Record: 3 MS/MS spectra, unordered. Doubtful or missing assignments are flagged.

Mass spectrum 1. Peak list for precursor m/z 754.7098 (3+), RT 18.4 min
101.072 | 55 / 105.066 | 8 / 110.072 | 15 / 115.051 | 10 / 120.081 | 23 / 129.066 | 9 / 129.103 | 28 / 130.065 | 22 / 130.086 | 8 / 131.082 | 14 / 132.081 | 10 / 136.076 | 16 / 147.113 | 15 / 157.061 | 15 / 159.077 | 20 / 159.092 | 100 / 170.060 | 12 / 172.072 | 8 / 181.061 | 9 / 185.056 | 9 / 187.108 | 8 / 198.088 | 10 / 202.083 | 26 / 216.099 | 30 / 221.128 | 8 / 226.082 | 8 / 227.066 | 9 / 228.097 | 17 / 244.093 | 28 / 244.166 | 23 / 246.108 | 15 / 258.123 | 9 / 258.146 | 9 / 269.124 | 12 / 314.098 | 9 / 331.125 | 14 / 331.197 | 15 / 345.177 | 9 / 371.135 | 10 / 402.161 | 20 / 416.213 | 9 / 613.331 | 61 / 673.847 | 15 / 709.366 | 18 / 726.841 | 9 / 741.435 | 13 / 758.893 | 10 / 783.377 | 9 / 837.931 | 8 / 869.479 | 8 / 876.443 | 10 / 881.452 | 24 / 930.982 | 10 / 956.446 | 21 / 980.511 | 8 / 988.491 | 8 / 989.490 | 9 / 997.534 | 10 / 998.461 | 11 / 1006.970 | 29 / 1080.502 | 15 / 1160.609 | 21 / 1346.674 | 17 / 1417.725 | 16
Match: ASQDVSSAVAWYQQKPGQSPK 75%; anything else 25%
Identified fragments:
101.072 | 55 [imm(Q)] / 105.066 | 8 [none] / 110.072 | 15 [none] / 115.051 | 10 [none] / 120.081 | 23 [none] / 129.066 | 9 [none] / 129.103 | 28 [y1-H2O] / 130.065 | 22 [none] / 130.086 | 8 [y1-NH3] / 131.082 | 14 [a2] / 132.081 | 10 [none] / 136.076 | 16 [imm(Y)] / 147.113 | 15 [y1] / 157.061 | 15 [none] / 159.077 | 20 [b2] / 159.092 | 100 [imm(W)] / 170.060 | 12 [none] / 172.072 | 8 [none] / 181.061 | 9 [none] / 185.056 | 9 [none] / 187.108 | 8 [int VS] / 198.088 | 10 [int SQ-H2O] / 202.083 | 26 [none] / 216.099 | 30 [int SQ] / 221.128 | 8 [y4-H2O++] / 226.082 | 8 [none] / 227.066 | 9 [none] / 228.097 | 17 [int SSA-H2O] / 244.093 | 28 [int QD] / 244.166 | 23 [y2] / 246.108 | 15 [int SSA] / 258.123 | 9 [int AW] / 258.146 | 9 [int SAV] / 269.124 | 12 [b3-H2O] / 314.098 | 9 [none] / 331.125 | 14 [int SQD] / 331.197 | 15 [y3] / 345.177 | 9 [int VSSA] / 371.135 | 10 [none] / 402.161 | 20 [b4] / 416.213 | 9 [none] / 613.331 | 61 [y6] / 673.847 | 15 [y11++] / 709.366 | 18 [y12++] / 726.841 | 9 [none] / 741.435 | 13 [y7] / 758.893 | 10 [y13++] / 783.377 | 9 [none] / 837.931 | 8 [y15++] / 869.479 | 8 [y8] / 876.443 | 10 [none] / 881.452 | 24 [y16++] / 930.982 | 10 [y17++] / 956.446 | 21 [none] / 980.511 | 8 [y9-NH3] / 988.491 | 8 [y18++] / 989.490 | 9 [none] / 997.534 | 10 [y9] / 998.461 | 11 [none] / 1006.970 | 29 [none] / 1080.502 | 15 [none] / 1160.609 | 21 [y10] / 1346.674 | 17 [y11] / 1417.725 | 16 [y12]

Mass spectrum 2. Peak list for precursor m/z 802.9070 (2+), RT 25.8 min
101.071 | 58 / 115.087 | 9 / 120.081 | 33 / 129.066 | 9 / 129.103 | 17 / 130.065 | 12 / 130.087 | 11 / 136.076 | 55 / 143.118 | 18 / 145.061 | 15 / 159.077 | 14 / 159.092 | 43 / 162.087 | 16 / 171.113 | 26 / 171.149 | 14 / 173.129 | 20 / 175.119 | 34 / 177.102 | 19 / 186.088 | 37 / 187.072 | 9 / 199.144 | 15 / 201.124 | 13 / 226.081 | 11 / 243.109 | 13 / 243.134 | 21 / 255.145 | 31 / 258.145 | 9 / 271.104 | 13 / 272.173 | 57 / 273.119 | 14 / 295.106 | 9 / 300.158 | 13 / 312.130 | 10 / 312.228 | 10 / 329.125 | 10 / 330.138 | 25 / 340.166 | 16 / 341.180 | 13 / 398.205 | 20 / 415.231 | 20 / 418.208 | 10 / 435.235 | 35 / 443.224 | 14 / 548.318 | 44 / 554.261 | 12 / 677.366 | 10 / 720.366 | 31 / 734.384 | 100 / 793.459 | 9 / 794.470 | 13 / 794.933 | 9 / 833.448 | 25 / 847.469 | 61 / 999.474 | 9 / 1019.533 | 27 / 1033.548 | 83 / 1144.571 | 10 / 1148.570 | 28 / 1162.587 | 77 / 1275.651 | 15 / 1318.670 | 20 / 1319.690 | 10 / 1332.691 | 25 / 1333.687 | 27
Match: TGQGVEWIGEIYPR 75%; anything else 25%
Identified fragments:
101.071 | 58 [imm(Q)] / 115.087 | 9 [none] / 120.081 | 33 [none] / 129.066 | 9 [none] / 129.103 | 17 [none] / 130.065 | 12 [none] / 130.087 | 11 [none] / 136.076 | 55 [imm(Y)] / 143.118 | 18 [int IG-CO] / 145.061 | 15 [none] / 159.077 | 14 [b2] / 159.092 | 43 [imm(W)] / 162.087 | 16 [none] / 171.113 | 26 [int IG] / 171.149 | 14 [none] / 173.129 | 20 [none] / 175.119 | 34 [y1] / 177.102 | 19 [none] / 186.088 | 37 [int GQ] / 187.072 | 9 [int GE] / 199.144 | 15 [none] / 201.124 | 13 [none] / 226.081 | 11 [none] / 243.109 | 13 [int GQG] / 243.134 | 21 [int EI] / 255.145 | 31 [y2-NH3] / 258.145 | 9 [none] / 271.104 | 13 [none] / 272.173 | 57 [y2] / 273.119 | 14 [none] / 295.106 | 9 [none] / 300.158 | 13 [int IGE] / 312.130 | 10 [none] / 312.228 | 10 [none] / 329.125 | 10 [none] / 330.138 | 25 [none] / 340.166 | 16 [none] / 341.180 | 13 [none] / 398.205 | 20 [none] / 415.231 | 20 [y7-H2O++] / 418.208 | 10 [y3-NH3] / 435.235 | 35 [y3] / 443.224 | 14 [b5] / 548.318 | 44 [y4] / 554.261 | 12 [b6-H2O] / 677.366 | 10 [y5] / 720.366 | 31 [none] / 734.384 | 100 [y6] / 793.459 | 9 [none] / 794.470 | 13 [none] / 794.933 | 9 [none] / 833.448 | 25 [none] / 847.469 | 61 [y7] / 999.474 | 9 [none] / 1019.533 | 27 [none] / 1033.548 | 83 [y8] / 1144.571 | 10 [y9-H2O] / 1148.570 | 28 [none] / 1162.587 | 77 [y9] / 1275.651 | 15 [none] / 1318.670 | 20 [y11] / 1319.690 | 10 [none] / 1332.691 | 25 [none] / 1333.687 | 27 [none]

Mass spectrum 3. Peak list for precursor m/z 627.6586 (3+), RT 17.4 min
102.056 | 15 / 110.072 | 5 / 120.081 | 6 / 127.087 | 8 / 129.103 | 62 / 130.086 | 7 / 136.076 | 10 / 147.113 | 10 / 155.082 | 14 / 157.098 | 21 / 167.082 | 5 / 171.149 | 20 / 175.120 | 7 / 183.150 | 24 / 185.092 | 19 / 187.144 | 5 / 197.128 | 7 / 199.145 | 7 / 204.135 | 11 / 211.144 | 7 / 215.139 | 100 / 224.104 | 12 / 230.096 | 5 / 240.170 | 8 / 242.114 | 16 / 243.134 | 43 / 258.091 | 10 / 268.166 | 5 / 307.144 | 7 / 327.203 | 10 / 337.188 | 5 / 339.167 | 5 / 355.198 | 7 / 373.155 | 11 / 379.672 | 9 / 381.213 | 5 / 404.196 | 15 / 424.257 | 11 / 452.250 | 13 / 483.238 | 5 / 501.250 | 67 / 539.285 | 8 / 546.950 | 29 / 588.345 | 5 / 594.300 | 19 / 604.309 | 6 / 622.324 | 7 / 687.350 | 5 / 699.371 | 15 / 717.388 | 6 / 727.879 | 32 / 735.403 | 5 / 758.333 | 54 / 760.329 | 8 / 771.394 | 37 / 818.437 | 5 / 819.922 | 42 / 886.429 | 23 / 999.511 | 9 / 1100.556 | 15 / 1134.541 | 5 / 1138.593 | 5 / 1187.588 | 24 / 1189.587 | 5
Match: LEPSGPISTIKPC(+57.02)PPC(+57.02)K 75%; anything else 25%
Identified fragments:
102.056 | 15 [imm(E)] / 110.072 | 5 [none] / 120.081 | 6 [none] / 127.087 | 8 [int GP-CO] / 129.103 | 62 [y1-H2O] / 130.086 | 7 [y1-NH3] / 136.076 | 10 [none] / 147.113 | 10 [y1] / 155.082 | 14 [int GP] / 157.098 | 21 [int PS-CO] / 167.082 | 5 [int PS-H2O] / 171.149 | 20 [none] / 175.120 | 7 [none] / 183.150 | 24 [int PI-CO] / 185.092 | 19 [int PS] / 187.144 | 5 [none] / 197.128 | 7 [none] / 199.145 | 7 [none] / 204.135 | 11 [none] / 211.144 | 7 [int PI] / 215.139 | 100 [a2] / 224.104 | 12 [int PSG-H2O] / 230.096 | 5 [int PC(+57.02)-CO] / 240.170 | 8 [none] / 242.114 | 16 [int PSG] / 243.134 | 43 [b2] / 258.091 | 10 [int PC(+57.02)] / 268.166 | 5 [int GPI] / 307.144 | 7 [y2] / 327.203 | 10 [none] / 337.188 | 5 [none] / 339.167 | 5 [int PSGP] / 355.198 | 7 [int SGPI] / 373.155 | 11 [none] / 379.672 | 9 [y6++] / 381.213 | 5 [none] / 404.196 | 15 [y3] / 424.257 | 11 [none] / 452.250 | 13 [int PSGPI] / 483.238 | 5 [y4-H2O] / 501.250 | 67 [y4] / 539.285 | 8 [int PSGPIS] / 546.950 | 29 [y15+++] / 588.345 | 5 [none] / 594.300 | 19 [y10++] / 604.309 | 6 [none] / 622.324 | 7 [none] / 687.350 | 5 [none] / 699.371 | 15 [y12++] / 717.388 | 6 [none] / 727.879 | 32 [y13++] / 735.403 | 5 [none] / 758.333 | 54 [y6] / 760.329 | 8 [none] / 771.394 | 37 [y14++] / 818.437 | 5 [none] / 819.922 | 42 [y15++] / 886.429 | 23 [y7] / 999.511 | 9 [y8] / 1100.556 | 15 [y9] / 1134.541 | 5 [none] / 1138.593 | 5 [none] / 1187.588 | 24 [y10] / 1189.587 | 5 [none]

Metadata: Proteins were proteolysed with trypsin. The measurements used Q Exactive HF as the mass spectrometer and HCD for fragmentation.